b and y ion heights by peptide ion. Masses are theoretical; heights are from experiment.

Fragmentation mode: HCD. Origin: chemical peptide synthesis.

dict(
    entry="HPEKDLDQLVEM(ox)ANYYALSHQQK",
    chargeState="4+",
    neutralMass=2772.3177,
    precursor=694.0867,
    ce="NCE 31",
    mz_values=[147.113,235.119,275.171,314.164,370.706,403.230,406.225,418.201,482.230,484.566,487.756,538.772,540.289,569.288,588.306,600.614,626.309,627.321,652.828,661.828,720.367,726.345,735.346,740.405,761.864,799.867,811.442,818.885,835.394,849.401,900.417,905.943,963.453,974.505,1076.537,1137.569,1251.612,1322.649],
    intensity_values=[15,33,5,5,8,7,13,20,6,5,20,33,32,13,22,16,8,67,24,16,6,23,19,59,14,47,100,36,8,35,18,15,7,64,14,27,7,7],
    annotation=["y(1)","b(2)","y(2)","y(5)^2+","y(6)^2+","y(3)","y(7)^2+","b(7)^2+","b(8)^2+","b(12)^3+","y(8)^2+","b(9)^2+","y(4)","y(9)^2+","b(10)^2+","b(15)^3+","y(10)^2+","y(5)","b(11)^2+","y(11)^2+","b(6)","b(12)^2+","y(12)^2+","y(6)","b(13)^2+","y(13)^2+","y(7)","b(14)^2+","b(7)","y(14)^2+","b(15)^2+","y(15)^2+","b(8)","y(8)","b(9)","y(9)","y(10)","y(11)"]
)

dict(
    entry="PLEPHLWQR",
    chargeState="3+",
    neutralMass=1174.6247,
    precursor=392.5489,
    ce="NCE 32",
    mz_values=[175.119,211.144,287.653,303.178,340.187,370.204,418.730,437.239,489.257,539.793,574.298,602.341,739.400,836.453],
    intensity_values=[25,20,11,21,14,75,62,7,94,2,8,100,28,36],
    annotation=["y(1)","b(2)","b(5)^2+","y(2)","b(3)","y(5)^2+","y(6)^2+","b(4)","y(3)","y(8)^2+","b(5)","y(4)","y(5)","y(6)"]
)

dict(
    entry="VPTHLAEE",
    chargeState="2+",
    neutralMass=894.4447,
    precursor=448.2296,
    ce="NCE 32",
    mz_values=[148.060,197.128,274.663,277.103,310.182,348.140,374.703,398.695,435.235,548.319,598.283,619.356,699.331,748.399,796.384],
    intensity_values=[100,7,5,12,3,5,4,34,24,16,22,19,19,13,69],
    annotation=["y(1)","b(2)","b(5)^2+","y(2)","b(6)^2+","y(3)","b(7)^2+","y(7)^2+","b(4)","b(5)","y(5)","b(6)","y(6)","b(7)","y(7)"]
)

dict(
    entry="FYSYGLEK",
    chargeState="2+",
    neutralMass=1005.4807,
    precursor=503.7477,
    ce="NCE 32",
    mz_values=[147.113,276.155,311.139,389.239,398.171,446.261,609.324,696.356,859.420],
    intensity_values=[6,18,12,6,2,23,16,100,27],
    annotation=["y(1)","y(2)","b(2)","y(3)","b(3)","y(4)","y(5)","y(6)","y(7)"]
)

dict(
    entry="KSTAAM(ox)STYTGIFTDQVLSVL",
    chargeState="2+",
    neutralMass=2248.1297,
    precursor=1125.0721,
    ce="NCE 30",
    mz_values=[132.102,216.134,231.170,317.182,318.202,388.219,431.286,459.256,530.355,558.255,606.292,614.798,688.332,693.324,738.856,794.371,796.369,860.398,909.933,957.435,966.475,1009.991,1058.482,1115.504,1228.588,1375.656,1476.704],
    intensity_values=[2,3,24,5,6,13,13,20,4,13,33,40,33,14,39,27,48,68,97,46,4,6,30,32,100,31,5],
    annotation=["y(1)","b(2)","y(2)","b(3)","y(3)","b(4)","y(4)","b(5)","y(5)","b(11)^2+","b(6)","b(12)^2+","b(13)^2+","b(7)","b(14)^2+","b(8)","b(15)^2+","b(16)^2+","b(17)^2+","b(9)","b(18)^2+","b(19)^2+","b(10)","b(11)","b(12)","b(13)","b(14)"]
)

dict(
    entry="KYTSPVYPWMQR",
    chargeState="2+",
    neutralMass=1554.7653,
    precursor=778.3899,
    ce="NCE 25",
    mz_values=[292.166,393.213,480.245,717.350,839.430,880.413,1076.535,1163.567,1264.614,1427.678],
    intensity_values=[33,11,33,67,22,22,100,44,67,33],
    annotation=["b(2)","b(3)","b(4)","y(5)","b(7)","y(6)","y(8)","y(9)","y(10)","y(11)"]
)

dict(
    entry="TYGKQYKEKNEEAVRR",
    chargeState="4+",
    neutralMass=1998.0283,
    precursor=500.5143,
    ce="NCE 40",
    mz_values=[175.119,251.166,265.118,315.688,322.140,331.220,334.521,380.209,420.234,430.288,437.230,450.235,474.588,501.278,517.274,559.973,565.799,578.293,578.980,629.847,633.334,685.341,711.378,749.862,775.408,867.966,873.454,1001.549],
    intensity_values=[44,20,10,19,1,2,1,4,6,1,23,1,5,43,8,18,64,2,96,55,24,2,100,2,64,5,3,2],
    annotation=["y(1)","y(4)^2+","b(2)","y(5)^2+","b(3)","y(2)","y(8)^3+","y(6)^2+","y(10)^3+","y(3)","y(7)^2+","b(4)","y(11)^3+","y(8)^2+","y(12)^3+","y(13)^3+","y(9)^2+","b(5)","y(14)^3+","y(10)^2+","y(15)^3+","b(11)^2+","y(11)^2+","b(12)^2+","y(12)^2+","y(14)^2+","y(7)","y(8)"]
)

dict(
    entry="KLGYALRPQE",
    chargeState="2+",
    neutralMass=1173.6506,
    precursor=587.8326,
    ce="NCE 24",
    mz_values=[148.060,242.186,299.208,373.172,462.271,514.306,523.785,529.273,533.308,642.357,646.392,713.394,802.493,876.457,933.479,1046.563],
    intensity_values=[5,20,3,17,6,14,5,11,6,16,6,27,12,9,100,55],
    annotation=["y(1)","b(2)","b(3)","y(3)","b(4)","b(9)^2+","y(9)^2+","y(4)","b(5)","y(5)","b(6)","y(6)","b(7)","y(7)","y(8)","y(9)"]
)

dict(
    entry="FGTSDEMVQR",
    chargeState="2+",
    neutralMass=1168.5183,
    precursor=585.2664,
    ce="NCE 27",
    mz_values=[175.119,205.097,303.178,306.145,389.182,393.177,402.246,432.698,483.221,508.204,511.732,533.286,637.246,662.329,777.356,864.388,867.355,965.436,995.414,1022.457],
    intensity_values=[19,45,32,24,2,3,32,5,26,8,3,34,2,44,69,100,3,47,2,58],
    annotation=["y(1)","b(2)","y(2)","b(3)","y(6)^2+","b(4)","y(3)","y(7)^2+","y(8)^2+","b(5)","y(9)^2+","y(4)","b(6)","y(5)","y(6)","y(7)","b(8)","y(8)","b(9)","y(9)"]
)

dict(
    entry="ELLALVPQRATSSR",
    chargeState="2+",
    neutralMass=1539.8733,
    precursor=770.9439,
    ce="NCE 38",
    mz_values=[175.119,243.134,262.151,349.183,356.218,427.255,450.231,451.744,501.278,521.268,540.339,557.820,593.339,639.408,649.881,706.423,902.480,1001.549,1114.633,1185.670,1366.769],
    intensity_values=[59,100,7,6,74,85,6,30,13,17,26,9,13,6,19,33,37,9,7,6,9],
    annotation=["y(1)","b(2)","y(2)","y(3)","b(3)","b(4)","y(4)","y(8)^2+","y(9)^2+","y(5)","b(5)","y(10)^2+","y(11)^2+","b(6)","y(12)^2+","y(13)^2+","y(8)","y(9)","y(10)","y(11)","b(13)"]
)